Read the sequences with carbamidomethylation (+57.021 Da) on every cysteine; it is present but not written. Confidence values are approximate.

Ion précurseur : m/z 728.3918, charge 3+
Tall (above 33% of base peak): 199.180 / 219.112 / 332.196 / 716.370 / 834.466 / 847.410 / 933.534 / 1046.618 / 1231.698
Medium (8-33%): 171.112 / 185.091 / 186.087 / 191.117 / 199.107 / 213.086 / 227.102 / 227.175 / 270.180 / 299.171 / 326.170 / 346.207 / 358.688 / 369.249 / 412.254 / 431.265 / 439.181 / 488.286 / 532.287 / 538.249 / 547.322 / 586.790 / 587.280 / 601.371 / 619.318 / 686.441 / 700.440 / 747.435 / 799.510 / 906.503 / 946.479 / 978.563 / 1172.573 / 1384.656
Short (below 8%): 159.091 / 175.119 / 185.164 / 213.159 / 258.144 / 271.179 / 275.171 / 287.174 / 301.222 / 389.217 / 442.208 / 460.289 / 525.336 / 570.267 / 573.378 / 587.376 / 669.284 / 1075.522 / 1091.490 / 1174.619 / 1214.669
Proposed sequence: AFLVGIVVPDPEVMPSWAQK
Match probability: 99%
Modified residues: none; Elemental formula: C103H159N23O27S; Error: +1.8 ppm; Source protein: Long-chain-fatty-acid--CoA ligase 6 (Acsl6, Q91WC3); Protein positions: 595-614; Precursor neutral mass: 2182.154 Da; Order not shown by the fragments: A1-F2, P9-D10, Q19-K20
Assignments: y6 716.370; b2 219.112; y7 847.410; b3 332.196; internal-LVG 270.180; y10 1172.573; y8 946.479; a2 191.117; y10(2+) 586.790; internal-PEV 326.170; b6 601.371; b7 700.440; y12 1384.656; b5 488.286; internal-PDPEV 538.249; internal-PDPE 439.181; internal-VGIV 369.249; y3 346.207; y6(2+) 358.688; y4 532.287; b4 431.265; b8 799.510; y5 619.318; internal-PSWAQ 570.267; y2-NH3 258.144; internal-PSWA 442.208; a6 573.378; y9 1075.522; y2 275.171; a5 460.289; imm(W) 159.091

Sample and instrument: Sampled organism(s): Mus musculus. Conditions of this sample: material: whole brain; genotype: wild type (Grb2 fl/fl control). Digestion: trypsin. The measurements used Q Exactive Plus as the mass spectrometer and HCD for fragmentation.